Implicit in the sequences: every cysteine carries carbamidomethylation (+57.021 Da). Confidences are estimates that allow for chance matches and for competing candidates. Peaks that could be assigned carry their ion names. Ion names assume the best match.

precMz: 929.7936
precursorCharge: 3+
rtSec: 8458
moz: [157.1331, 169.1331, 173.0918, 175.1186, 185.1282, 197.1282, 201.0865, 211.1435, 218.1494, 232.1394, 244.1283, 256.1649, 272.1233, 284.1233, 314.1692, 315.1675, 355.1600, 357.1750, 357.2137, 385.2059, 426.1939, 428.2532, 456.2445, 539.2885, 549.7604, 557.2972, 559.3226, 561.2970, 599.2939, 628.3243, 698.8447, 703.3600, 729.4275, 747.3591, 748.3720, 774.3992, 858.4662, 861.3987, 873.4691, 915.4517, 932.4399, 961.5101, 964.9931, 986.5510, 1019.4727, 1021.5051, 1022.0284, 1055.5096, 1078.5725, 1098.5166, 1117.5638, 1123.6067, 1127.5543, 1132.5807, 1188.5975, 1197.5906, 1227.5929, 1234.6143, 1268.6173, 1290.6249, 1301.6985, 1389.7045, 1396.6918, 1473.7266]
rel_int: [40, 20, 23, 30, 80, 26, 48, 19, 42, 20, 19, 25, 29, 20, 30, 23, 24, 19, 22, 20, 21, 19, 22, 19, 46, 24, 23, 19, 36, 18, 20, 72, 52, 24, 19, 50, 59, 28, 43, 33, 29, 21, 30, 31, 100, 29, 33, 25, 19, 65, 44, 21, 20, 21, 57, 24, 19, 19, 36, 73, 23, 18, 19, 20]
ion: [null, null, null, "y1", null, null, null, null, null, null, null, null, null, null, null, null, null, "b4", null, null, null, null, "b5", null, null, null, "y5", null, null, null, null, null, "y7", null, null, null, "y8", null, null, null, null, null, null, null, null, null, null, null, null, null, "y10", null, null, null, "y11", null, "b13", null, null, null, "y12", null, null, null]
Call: GALDVGATEINDAMQIACVEGIAELAR, probability 90%
Formula: C116H195N33O42S2
Error: +0.4 ppm
Bonds covered: 10 of 26
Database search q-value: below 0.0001
Protein match: Malate dehydrogenase (SPO2932, Q5LPB6)
Taxon: Ruegeria pomeroyi
Precursor neutral mass: 2786.359 Da
Order not shown by the fragments: G1-D4, G6-A13, M14-Q15, C18-V19, G21-I22, A23-A26

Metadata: Organisms in this study: Alteromonas macleodii and Ruegeria pomeroyi DSS-3. The sample: strain: DSS-3; material: cells; medium: glucose + acetate. The protease used was trypsin. Instrument for these spectra: Orbitrap Fusion.